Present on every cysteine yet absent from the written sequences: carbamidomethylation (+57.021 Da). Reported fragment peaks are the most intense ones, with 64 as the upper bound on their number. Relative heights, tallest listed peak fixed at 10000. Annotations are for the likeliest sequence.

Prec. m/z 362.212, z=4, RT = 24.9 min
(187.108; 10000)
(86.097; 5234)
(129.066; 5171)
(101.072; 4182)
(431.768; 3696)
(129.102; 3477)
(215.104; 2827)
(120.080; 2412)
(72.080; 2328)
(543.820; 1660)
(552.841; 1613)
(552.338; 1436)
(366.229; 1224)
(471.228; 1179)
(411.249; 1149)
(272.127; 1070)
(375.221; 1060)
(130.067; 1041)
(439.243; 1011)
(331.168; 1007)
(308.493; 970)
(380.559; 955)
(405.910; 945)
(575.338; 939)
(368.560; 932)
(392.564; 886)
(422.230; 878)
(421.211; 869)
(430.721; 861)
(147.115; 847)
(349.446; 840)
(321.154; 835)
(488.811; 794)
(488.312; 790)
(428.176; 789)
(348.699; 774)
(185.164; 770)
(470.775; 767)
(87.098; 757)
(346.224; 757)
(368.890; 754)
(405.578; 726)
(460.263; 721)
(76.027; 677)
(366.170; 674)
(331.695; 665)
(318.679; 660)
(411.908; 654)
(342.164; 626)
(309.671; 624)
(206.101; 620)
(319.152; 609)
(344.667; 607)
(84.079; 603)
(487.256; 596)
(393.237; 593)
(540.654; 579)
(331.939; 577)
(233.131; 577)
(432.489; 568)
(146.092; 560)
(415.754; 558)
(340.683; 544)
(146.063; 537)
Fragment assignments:
- 147.115: y1
- 318.679: y5^2
- 375.221: y6^2
- 431.768: y7^2
- 488.312: y8^2
- 552.338: y9^2
- 368.560: y9^3
- 411.249: y11^3
- 215.104: b2
- 272.127: b3
- 471.228: b5
- 129.102: y1-H2O
- 543.820: y9-NH3^2
- 187.108: a2
- 129.066: int GA
- 72.080: imm V
- 86.097: imm L/I
- 101.072: imm Q
- 488.811: y8^2+i
- 552.841: y9^2+i
Peptide candidates:
* DVGAQILLHSHKK - 99%
Formula: C64H108N20O18; Residues the ladder does not order: D1-V2, H9-K12

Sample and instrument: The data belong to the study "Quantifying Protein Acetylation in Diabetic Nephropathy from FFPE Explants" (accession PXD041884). Origin (species): Homo sapiens. The sample: material: kidney explant tissue (formalin-fixed paraffin-embedded); clinical group: diabetic kidney disease. Enzyme: trypsin. Precursors were fragmented using CID; instrument: 6550 iFunnel Q-TOF LC/MS.